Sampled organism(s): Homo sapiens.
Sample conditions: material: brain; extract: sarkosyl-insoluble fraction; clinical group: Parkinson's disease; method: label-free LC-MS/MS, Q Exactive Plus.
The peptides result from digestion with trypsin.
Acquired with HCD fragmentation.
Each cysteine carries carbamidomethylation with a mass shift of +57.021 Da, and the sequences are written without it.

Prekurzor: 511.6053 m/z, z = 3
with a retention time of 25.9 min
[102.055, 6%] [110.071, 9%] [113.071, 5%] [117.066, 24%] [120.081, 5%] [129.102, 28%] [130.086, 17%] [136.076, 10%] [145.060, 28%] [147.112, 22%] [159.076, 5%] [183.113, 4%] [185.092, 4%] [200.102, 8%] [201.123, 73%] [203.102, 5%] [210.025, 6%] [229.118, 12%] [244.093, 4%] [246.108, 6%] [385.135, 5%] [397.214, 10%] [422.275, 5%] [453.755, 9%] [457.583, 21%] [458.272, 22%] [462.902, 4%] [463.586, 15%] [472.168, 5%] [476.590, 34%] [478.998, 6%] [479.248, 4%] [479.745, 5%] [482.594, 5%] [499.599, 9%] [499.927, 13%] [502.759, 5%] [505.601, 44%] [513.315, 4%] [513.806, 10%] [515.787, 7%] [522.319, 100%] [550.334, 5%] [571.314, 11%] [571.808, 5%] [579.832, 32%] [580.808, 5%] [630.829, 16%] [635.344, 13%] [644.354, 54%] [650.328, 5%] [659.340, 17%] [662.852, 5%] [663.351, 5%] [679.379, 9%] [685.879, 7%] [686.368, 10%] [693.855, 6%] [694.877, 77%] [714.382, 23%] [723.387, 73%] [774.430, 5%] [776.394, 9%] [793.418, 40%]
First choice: SGTEDLRTERLQK
Confidence: 99%
Other candidates: none close
PTMs: none
Calculated mass: 1531.7954 Da
Cleavages seen: 6 of 12
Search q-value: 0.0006
Source protein: EH domain-binding protein 1 (EHBP1, Q8NDI1)
Stretches of unproven order: L6-Q12
Identified fragments: y8^2 522.319, y11^2 694.877, DL-28 internal 201.123, y12^2 723.387, y10^2 644.354, parent-18^3 505.601, y9^2 579.832, b2 145.060, y1-18 129.102, a2 117.066, y12-18^2 714.382, y1 147.112, y1-17 130.086, y11^3 463.586, y10-18^2 635.344, DL internal 229.118, y9-17^2 571.314, y11-17^2 686.368, y8-17^2 513.806, y11-18^2 685.879, b3 246.108, immonium E 102.055, b12^2 693.855, b5-18 472.168, GT internal 159.076, y12^3 482.594, y8-18^2 513.315